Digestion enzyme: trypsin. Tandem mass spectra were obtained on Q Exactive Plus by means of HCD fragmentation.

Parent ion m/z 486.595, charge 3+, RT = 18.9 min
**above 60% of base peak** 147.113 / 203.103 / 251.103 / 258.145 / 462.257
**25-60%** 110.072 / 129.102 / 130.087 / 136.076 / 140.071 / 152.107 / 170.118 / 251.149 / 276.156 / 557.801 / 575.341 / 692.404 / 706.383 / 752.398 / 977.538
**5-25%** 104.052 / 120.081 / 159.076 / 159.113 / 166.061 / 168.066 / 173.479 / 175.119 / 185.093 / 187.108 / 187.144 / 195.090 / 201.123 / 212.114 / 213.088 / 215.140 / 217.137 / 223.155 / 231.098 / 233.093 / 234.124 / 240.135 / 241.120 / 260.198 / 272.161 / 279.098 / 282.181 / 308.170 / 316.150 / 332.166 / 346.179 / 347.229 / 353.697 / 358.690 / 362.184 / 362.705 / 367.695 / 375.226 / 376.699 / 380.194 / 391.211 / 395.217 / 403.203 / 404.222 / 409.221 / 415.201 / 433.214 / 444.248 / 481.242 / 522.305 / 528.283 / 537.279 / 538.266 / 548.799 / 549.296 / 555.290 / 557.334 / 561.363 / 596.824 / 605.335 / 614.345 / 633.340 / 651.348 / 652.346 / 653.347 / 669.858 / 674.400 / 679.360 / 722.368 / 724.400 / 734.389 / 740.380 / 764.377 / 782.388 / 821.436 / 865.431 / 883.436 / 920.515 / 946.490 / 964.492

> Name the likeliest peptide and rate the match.
TELHGK(hib)MISVEK
Assignment confidence: fairly confident
Could also be: n/a

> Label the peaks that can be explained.
258.145 -> y2-H2O, 462.257 -> y4, 203.103 -> a2, 147.113 -> y1, 129.102 -> y1-H2O, 276.156 -> y2, 110.072 -> imm(H), 557.801 -> y9(2+), 130.087 -> y1-NH3, 251.149 -> int. LH, 977.538 -> y8, 752.398 -> b6, 575.341 -> y5, 706.383 -> y6, 231.098 -> b2, 187.108 -> int. SV, 883.436 -> b7, 375.226 -> y3, 159.113 -> int. SV-CO, 272.161 -> int. GK(hib), 223.155 -> int. LH-CO, 734.389 -> b6-H2O, 433.214 -> b7-H2O(2+), 380.194 -> int. ELH, 346.179 -> int. K(hib)M, 538.266 -> b5, 724.400 -> a6, 201.123 -> int. IS, 614.345 -> y10(2+), 376.699 -> b6(2+), 195.090 -> int. HG, 403.203 -> int. GK(hib)M, 522.305 -> int. LHGK(hib), 308.170 -> int. LHG, 669.858 -> y11-H2O(2+), 865.431 -> b7-H2O, 481.242 -> b4, 362.184 -> int. ELH-H2O, 409.221 -> int. HGK(hib), 332.166 -> int. MIS, 367.695 -> b6-H2O(2+), 557.334 -> y5-H2O, 444.248 -> y4-H2O, 353.697 -> y6(2+), 605.335 -> y10-H2O(2+), 104.052 -> imm(M), 549.296 -> y9-H2O(2+) iso1, 548.799 -> y9-H2O(2+), 920.515 -> y7, 316.150 -> int. SVE, 213.088 -> b2-H2O

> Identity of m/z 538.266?
The ion b5 gives the peak at m/z 538.266; it corresponds to the first 5 residues (TELHG), charge 1+.